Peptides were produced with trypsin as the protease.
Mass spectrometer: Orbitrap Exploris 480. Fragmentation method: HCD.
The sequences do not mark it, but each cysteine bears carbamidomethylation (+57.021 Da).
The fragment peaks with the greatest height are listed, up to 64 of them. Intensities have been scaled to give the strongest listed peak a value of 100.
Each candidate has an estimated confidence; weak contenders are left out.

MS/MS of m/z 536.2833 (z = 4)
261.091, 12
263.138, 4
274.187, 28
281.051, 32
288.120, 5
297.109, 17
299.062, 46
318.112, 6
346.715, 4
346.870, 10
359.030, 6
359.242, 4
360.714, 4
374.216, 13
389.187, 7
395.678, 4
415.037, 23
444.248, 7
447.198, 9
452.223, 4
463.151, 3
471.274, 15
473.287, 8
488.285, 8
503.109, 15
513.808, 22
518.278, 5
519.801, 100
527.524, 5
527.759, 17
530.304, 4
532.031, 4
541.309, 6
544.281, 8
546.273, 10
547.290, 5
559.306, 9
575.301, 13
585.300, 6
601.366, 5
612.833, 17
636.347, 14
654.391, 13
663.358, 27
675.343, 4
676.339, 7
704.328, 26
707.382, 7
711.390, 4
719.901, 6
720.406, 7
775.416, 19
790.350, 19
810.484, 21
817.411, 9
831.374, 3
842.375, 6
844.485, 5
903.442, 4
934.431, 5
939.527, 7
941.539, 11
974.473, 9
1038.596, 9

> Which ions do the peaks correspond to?
359.242 y3, 488.285 y4, 601.366 y5, 844.485 y7, 941.539 y8, 471.274 y8 2+, 1038.596 y9, 519.801 y9 2+, 346.870 y9 3+, 612.833 y11 2+, 663.358 y12 2+, 719.901 y13 2+, 444.248 b4, 704.328 b6, 817.411 b7, 711.390 y13-NH3 2+, 775.416 y14-H2O 2+, 532.031 prec-NH3 4+, 288.120 TGE internal, 463.151 SDME internal, 720.406 y13 2+ M+1

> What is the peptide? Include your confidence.
KISDMELTGEPPDKIELAR
Confidence: 99%
Also possible: nothing close
Likely co-fragmented peptide: RTGSAAMDLAYVAAGR (3+), giving 374.216 y4, 473.287 y5, 544.281 b6, 636.347 y6, 707.382 y7, 790.350 b8, 974.473 b10